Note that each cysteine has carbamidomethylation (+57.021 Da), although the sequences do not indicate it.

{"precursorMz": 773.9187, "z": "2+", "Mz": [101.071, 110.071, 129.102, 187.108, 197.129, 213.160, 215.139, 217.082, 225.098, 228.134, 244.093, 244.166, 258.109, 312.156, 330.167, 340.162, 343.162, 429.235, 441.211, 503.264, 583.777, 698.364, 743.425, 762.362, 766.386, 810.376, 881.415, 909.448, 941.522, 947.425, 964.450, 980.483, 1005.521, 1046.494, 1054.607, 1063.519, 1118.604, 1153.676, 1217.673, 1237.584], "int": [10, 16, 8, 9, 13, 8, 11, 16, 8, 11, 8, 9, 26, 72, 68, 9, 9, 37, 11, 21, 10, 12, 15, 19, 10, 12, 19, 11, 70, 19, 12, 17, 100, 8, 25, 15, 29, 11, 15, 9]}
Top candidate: no peptide assigned

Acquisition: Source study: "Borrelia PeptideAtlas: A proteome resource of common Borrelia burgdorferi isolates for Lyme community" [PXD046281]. The biological source of the sample is Borreliella burgdorferi. Conditions of this sample: run type: fraction series; strain: B31-5A4; extract: total proteome, high pH reversed-phase fractionation; fraction: fraction 13.